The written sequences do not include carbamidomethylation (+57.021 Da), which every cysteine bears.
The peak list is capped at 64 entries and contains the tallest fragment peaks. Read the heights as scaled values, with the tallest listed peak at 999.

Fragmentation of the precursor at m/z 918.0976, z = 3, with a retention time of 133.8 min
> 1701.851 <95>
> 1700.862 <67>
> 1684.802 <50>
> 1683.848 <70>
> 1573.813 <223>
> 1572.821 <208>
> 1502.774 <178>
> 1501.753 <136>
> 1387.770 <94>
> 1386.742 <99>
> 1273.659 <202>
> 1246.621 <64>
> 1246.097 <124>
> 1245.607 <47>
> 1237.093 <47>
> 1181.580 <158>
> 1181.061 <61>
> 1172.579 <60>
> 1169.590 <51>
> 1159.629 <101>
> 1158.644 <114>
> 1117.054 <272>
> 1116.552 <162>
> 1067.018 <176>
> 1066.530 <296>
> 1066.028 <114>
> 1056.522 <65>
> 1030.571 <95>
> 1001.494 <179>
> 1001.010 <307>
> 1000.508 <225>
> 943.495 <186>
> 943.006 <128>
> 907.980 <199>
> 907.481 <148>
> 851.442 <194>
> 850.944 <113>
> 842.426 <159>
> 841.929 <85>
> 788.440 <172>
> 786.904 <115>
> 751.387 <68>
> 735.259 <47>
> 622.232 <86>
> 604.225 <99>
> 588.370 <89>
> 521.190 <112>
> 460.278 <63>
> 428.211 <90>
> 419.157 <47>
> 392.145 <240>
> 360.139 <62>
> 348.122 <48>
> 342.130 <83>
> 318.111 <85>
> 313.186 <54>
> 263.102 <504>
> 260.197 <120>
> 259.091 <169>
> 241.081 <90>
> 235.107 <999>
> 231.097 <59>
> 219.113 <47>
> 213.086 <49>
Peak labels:
260.197 → y2
460.278 → y4
588.370 → y5
788.440 → y7
1030.571 → y9
1158.644 → y10
1273.659 → y11
1386.742 → y12
1501.753 → y13
751.387 → y13²⁺
1572.821 → y14
786.904 → y14²⁺
1700.862 → y15
850.944 → y15²⁺
907.481 → y16²⁺
943.006 → y17²⁺
1000.508 → y18²⁺
1066.028 → y19²⁺
1116.552 → y20²⁺
1181.061 → y21²⁺
1245.607 → y22²⁺
263.102 → b2
392.145 → b3
521.190 → b4
622.232 → b5
1683.848 → y15-NH3
841.929 → y15-H2O²⁺
842.426 → y15-NH3²⁺
1172.579 → y21-NH3²⁺
1237.093 → y22-NH3²⁺
604.225 → b5-H2O
735.259 → b6-H2O
235.107 → a2
213.086 → int ET-H2O
231.097 → int ET
241.081 → int EE-H2O
259.091 → int EE
313.186 → int ALQ
318.111 → int MDA
342.130 → int EET-H2O
348.122 → int TMD
360.139 → int EET
419.157 → int TMDA
428.211 → int DALQ
851.442 → y15²⁺ M+1
907.980 → y16²⁺ M+1
1001.010 → y18²⁺ M+1
1117.054 → y20²⁺ M+1
1573.813 → y14 M+1
1701.851 → y15 M+1
Possible peptides: {"DFEETMDALQADIDQLEAEKAELK": "high"}
PTMs: none
Formula: C117H186N28O46S
Monoisotopic mass: 2751.2797 Da
Precursor error: -3.2 ppm
Intensity explained: 80%
Bonds covered: 18 of 23
Measured neutral mass: 2751.271 Da
Residues the ladder does not order: D1-F2, L16-E17, A18-E19, A21-E22, L23-K24

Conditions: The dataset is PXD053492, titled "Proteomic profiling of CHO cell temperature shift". Organism(s): Cricetulus griseus. Sample details: strain: CHO-K1 (monoclonal antibody producing); material: cells; medium: SFM-II; treatment: temperature shift to 31 °C. Proteins were proteolysed with trypsin. Fragmentation by HCD; spectra measured on Orbitrap Eclipse.